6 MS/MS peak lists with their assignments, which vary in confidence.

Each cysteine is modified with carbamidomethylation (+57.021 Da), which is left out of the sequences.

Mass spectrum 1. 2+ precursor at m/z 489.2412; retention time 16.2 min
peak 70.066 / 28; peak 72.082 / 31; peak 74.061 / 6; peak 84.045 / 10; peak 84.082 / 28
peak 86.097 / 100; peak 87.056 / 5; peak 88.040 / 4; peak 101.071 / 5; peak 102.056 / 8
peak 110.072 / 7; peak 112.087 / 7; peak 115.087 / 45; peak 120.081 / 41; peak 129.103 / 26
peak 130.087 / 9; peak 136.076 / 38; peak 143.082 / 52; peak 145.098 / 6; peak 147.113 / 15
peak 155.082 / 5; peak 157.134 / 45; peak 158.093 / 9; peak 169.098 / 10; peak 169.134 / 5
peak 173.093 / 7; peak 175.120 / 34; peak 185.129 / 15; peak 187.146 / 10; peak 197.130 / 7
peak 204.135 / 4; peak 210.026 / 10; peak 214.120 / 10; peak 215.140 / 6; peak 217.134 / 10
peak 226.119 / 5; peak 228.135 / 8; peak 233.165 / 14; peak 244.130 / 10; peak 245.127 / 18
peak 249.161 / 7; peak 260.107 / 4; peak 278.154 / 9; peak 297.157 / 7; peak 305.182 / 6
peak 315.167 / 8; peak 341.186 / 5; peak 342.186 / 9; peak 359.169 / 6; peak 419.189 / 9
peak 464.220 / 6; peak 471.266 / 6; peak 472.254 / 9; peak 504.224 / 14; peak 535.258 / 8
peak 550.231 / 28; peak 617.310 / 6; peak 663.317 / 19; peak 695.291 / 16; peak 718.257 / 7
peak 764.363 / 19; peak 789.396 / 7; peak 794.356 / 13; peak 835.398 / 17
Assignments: 175.12 = y1 +R | 419.19 = y3 +S[+27.9949]E | 550.23 = y4 +M | 663.32 = y5 +L | 764.36 = y6 +T | 835.40 = y7 +A | 143.08 = b2 +AA | 214.12 = b3 +A | 315.17 = b4 +T | 158.09 = y1-17 | 297.16 = b4-18 | 115.09 = a2 | 226.12 = int AAT-18 | 244.13 = int AAT | 74.06 = immonium T | 84.05 = immonium E-18 | 86.10 = immonium L/I | 102.06 = immonium E | 112.09 = immonium R-17
Sequence: AAATLMS[+27.9949]ER, 0.90
Backbone bonds with an ion: 6 of 8

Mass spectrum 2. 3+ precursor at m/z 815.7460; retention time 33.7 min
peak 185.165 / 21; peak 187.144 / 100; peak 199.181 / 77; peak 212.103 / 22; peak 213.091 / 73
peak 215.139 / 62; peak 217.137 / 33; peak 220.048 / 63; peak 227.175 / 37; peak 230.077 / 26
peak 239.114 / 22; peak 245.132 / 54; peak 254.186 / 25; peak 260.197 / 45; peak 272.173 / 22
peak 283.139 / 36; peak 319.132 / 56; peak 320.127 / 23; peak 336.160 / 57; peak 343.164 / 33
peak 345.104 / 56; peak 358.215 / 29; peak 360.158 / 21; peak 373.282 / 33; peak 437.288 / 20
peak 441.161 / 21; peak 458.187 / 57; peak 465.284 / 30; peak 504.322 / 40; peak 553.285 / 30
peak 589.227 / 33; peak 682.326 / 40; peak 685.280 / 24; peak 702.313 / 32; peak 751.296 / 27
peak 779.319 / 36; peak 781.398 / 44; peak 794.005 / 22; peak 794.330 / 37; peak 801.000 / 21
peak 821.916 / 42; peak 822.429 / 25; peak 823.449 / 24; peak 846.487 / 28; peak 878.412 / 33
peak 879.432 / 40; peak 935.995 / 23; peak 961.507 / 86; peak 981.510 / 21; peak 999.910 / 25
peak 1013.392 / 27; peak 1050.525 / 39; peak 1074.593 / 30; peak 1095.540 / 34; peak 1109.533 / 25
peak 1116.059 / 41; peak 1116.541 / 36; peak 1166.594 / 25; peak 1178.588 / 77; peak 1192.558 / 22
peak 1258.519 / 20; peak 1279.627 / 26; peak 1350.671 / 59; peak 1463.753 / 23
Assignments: 272.17 = y2 +PR | 553.29 = y5 +SGH | 682.33 = y6 +E | 781.40 = y7 +V | 981.51 = y9 +SL | 1095.54 = y10 +N | 1166.59 = y11 +A | 879.43 = y17^2 | 1050.53 = y20^2 +TQI | 1116.06 = y21^2 +M | 215.14 = b2 +TL | 1279.63 = b12 | 1350.67 = b13 +A | 187.14 = a2
Sequence: TLMTQIDGVNLAANSLVESGHPR and a sodium ion in place of a proton (+21.982 Da), position not fixed by the fragments, 0.40 / other, 0.60

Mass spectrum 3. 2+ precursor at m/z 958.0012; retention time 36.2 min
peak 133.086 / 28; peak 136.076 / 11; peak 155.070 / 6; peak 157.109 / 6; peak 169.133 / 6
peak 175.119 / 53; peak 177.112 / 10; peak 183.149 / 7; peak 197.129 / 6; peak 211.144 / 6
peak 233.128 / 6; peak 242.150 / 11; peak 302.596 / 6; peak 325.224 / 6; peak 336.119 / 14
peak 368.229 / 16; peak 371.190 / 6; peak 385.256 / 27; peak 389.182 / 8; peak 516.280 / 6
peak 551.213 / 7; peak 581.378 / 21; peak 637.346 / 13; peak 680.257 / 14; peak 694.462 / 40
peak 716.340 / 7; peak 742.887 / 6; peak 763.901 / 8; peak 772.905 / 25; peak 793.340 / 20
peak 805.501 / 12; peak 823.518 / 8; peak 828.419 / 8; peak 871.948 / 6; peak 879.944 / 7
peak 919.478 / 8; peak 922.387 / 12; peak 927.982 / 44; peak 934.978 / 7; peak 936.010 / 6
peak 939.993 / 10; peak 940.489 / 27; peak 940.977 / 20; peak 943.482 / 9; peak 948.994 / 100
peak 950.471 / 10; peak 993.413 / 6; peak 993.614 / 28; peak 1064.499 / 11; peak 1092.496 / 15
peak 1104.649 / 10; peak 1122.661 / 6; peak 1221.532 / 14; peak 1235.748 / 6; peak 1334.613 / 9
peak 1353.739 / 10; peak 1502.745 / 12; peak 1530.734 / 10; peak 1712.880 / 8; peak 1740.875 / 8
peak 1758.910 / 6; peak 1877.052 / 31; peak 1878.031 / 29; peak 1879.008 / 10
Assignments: 175.12 = y1 +R | 385.26 = y3 +PI | 581.38 = y5 +PV | 694.46 = y6 +L | 823.52 = y7 +E | 993.61 = y9 +AV | 1122.66 = y10 +E | 1235.75 = y11 +L | 772.91 = y14^2 +AAE[+37.9559] | 242.15 = b2 +LQ | 371.19 = b3 +E | 680.26 = b6 +AAE[+37.9559] | 793.34 = b7 +L | 922.39 = b8 +E | 993.41 = b9 +A | 1092.50 = b10 +V | 1221.53 = b11 +E | 1334.61 = b12 +L | 1530.73 = b14 +PV | 1740.88 = b16 +PI | 157.11 = y1-18 | 368.23 = y3-17 | 805.50 = y7-18 | 1104.65 = y10-18 | 763.90 = y14-18^2 | 828.42 = y15-18^2 | 1064.50 = a10 | 1502.75 = a14 | 1712.88 = a16 | 948.99 = p-18^2 | 169.13 = int PV-28 | 183.15 = int LP-28 | 197.13 = int PV | 211.14 = int LP
Sequence: LQEAAELEAVELPVPIR and a potassium ion in place of a proton (+37.956 Da), position not fixed by the fragments, 0.90

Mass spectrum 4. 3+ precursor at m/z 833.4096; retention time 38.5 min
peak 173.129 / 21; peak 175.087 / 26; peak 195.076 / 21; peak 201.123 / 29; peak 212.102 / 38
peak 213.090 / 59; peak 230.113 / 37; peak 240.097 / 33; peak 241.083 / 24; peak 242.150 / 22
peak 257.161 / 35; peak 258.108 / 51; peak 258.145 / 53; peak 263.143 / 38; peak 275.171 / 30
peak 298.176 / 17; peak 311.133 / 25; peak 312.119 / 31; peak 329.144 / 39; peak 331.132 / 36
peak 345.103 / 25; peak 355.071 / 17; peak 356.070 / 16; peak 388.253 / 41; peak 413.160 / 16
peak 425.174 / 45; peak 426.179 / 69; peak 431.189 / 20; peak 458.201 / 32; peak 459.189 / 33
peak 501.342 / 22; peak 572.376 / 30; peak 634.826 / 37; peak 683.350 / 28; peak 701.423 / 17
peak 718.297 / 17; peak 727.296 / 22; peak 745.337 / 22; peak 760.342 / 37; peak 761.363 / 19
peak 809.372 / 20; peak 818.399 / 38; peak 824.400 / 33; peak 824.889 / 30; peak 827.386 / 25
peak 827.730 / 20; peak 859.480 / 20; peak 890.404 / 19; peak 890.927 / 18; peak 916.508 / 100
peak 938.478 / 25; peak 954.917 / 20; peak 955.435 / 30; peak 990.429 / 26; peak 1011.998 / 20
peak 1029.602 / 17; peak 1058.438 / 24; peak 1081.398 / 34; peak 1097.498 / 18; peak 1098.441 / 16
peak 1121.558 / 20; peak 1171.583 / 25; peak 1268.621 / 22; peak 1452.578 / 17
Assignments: 275.17 = y2 +QK | 388.25 = y3 +L | 501.34 = y4 +L | 572.38 = y5 +A | 701.42 = y6 +E | 859.48 = y8 +SA | 916.51 = y9 +G | 1029.60 = y10 +L | 890.93 = y17^2 | 1012.00 = y19^2 +LE | 258.11 = b2 +QE | 329.14 = b3 +A | 1098.44 = b9 | 257.16 = y2-18 | 258.15 = y2-17 | 240.10 = b2-18 | 241.08 = b2-17 | 311.13 = b3-18 | 312.12 = b3-17 | 458.20 = b4-18 | 459.19 = b4-17 | 1081.40 = b9-17 | 1452.58 = b13-17 | 230.11 = a2 | 827.39 = p-18^3 | 827.73 = p-17^3 | 173.13 = int SL-28 | 201.12 = int SL | 242.15 = int LQ
Sequence: QEAFLENEDLGNSLGSAEALLQK, carrying a sodium ion in place of a proton (+21.982 Da) at an undetermined site, 0.90

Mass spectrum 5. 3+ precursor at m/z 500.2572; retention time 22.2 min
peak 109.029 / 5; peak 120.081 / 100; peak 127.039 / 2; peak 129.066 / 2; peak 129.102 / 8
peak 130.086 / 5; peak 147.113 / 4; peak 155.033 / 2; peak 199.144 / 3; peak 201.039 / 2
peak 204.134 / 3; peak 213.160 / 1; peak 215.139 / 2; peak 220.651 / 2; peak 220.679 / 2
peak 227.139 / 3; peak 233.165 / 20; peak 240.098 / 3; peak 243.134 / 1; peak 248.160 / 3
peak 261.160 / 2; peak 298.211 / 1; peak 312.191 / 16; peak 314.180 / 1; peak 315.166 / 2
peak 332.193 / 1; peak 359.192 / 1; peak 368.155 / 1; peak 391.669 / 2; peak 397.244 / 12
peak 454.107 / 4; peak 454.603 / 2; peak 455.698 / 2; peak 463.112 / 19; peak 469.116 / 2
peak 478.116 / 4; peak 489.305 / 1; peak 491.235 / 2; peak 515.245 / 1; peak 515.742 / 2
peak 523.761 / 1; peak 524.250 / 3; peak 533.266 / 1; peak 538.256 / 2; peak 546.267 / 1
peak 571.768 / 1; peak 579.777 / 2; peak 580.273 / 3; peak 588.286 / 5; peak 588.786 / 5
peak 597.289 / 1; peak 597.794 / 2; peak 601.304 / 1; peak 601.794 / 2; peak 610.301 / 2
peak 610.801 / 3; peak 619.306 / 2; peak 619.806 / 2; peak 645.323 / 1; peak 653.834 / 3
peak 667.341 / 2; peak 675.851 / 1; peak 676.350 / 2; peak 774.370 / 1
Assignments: no assignments
Sequence: none found

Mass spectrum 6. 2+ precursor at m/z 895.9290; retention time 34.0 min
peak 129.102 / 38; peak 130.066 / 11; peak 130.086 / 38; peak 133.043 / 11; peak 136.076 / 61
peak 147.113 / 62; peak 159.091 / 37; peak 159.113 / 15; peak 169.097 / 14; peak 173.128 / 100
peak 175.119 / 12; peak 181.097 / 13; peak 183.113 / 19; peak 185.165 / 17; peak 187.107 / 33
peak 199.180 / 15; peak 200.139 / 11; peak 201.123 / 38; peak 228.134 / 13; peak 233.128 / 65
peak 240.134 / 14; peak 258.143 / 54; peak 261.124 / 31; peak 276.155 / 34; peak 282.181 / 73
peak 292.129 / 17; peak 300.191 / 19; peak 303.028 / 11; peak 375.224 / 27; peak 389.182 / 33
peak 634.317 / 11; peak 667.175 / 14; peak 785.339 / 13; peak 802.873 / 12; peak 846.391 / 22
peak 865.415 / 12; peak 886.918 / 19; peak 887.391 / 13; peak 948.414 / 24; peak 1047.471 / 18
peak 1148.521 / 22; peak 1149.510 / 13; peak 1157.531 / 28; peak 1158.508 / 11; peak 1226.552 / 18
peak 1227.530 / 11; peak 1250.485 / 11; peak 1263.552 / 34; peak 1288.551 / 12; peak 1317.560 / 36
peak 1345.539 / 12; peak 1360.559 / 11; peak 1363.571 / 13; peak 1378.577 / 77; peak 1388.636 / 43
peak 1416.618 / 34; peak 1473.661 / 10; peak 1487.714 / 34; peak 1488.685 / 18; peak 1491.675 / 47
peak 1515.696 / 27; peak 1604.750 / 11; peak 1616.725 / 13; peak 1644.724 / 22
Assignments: 147.11 = y1 +K | 276.16 = y2 +E | 375.22 = y3 +V | 634.32 = y5 +CV | 785.34 = y6 +E[+21.9819] | 948.41 = y7 +Y | 1047.47 = y8 +V | 1148.52 = y9 +T | 1263.55 = y10 +D | 1378.58 = y11 +D | 1491.68 = y12 +L | 1604.75 = y13 +L | 802.87 = y13^2 | 846.39 = y14^2 +S | 187.11 = b2 +VS | 300.19 = b3 +L | 1157.53 = b10 | 1317.56 = b11 +C | 1416.62 = b12 +V | 1515.70 = b13 +V | 1644.72 = b14 +E | 129.10 = y1-18 | 130.09 = y1-17 | 258.14 = y2-18 | 1360.56 = y11-18 | 1473.66 = y12-18 | 169.10 = b2-18 | 282.18 = b3-18 | 159.11 = a2 | 1388.64 = a12 | 886.92 = p-18^2 | 173.13 = int SL-28 | 183.11 = int SL-18 | 201.12 = int SL | 133.04 = immonium C(cam) | 136.08 = immonium Y
Sequence: VSLLDDTVYECVVEK with a sodium ion in place of a proton (+21.982 Da) (unlocalised), 0.90

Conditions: For digestion, trypsin was used. Instrument: Q Exactive HF; fragmentation: HCD.